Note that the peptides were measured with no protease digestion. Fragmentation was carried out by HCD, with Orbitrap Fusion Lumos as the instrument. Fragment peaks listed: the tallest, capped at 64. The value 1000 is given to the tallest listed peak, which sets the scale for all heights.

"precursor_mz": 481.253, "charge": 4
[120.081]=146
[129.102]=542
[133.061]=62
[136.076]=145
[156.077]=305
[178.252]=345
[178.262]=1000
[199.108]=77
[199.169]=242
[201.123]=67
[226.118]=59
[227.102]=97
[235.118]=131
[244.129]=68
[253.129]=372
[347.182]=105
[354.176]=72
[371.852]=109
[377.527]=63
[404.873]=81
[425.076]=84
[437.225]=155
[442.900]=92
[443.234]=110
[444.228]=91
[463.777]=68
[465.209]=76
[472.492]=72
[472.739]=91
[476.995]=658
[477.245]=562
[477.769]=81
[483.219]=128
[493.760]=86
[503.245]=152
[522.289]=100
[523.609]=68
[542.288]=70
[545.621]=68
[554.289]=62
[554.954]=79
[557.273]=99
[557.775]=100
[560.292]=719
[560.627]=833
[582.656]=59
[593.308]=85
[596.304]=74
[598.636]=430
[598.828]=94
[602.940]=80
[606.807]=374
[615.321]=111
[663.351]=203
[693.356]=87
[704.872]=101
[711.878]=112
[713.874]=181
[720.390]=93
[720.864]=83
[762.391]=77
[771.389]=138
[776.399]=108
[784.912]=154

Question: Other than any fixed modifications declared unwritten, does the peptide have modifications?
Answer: No.

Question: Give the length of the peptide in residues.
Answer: Residue count: 16.

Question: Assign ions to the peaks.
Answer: 156.077 y1; 253.129 y2; 354.176 y3; 483.219 y4; 596.304 y5; 693.356 y6; 347.182 y6^2+; 560.292 y14^3+; 598.636 y15^3+; 244.129 b2; 377.527 b9^3+; 615.321 b10^2+; 442.900 b11^3+; 720.390 b12^2+; 784.912 b13^2+; 523.609 b13^3+; 235.118 y2-18; 465.209 y4-18; 226.118 b2-18; 227.102 b2-17; 557.273 b9-17^2+; 606.807 b10-17^2+; 711.878 b12-17^2+; 776.399 b13-17^2+; 476.995 precursor-17^4+; 199.108 TP internal; 136.076 immonium Y; 443.234 b11^3+ isotope; 477.245 precursor-17^4+ isotope; 557.775 b9-17^2+ isotope; 560.627 y14^3+ isotope

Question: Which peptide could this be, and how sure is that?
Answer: KDPANRRYEVPLETPH
P(correct): 0.99
Other contenders: none found

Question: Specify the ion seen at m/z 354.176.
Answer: Assignment for m/z 354.176: y3, i.e. the last 3 residues (TPH), charge 1+.

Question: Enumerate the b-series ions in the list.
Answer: b2, b9, b10, b11, b12 and b13.

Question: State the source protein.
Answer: Lysosomal alpha-glucosidase (GAA, P10253), residues 184 to 199.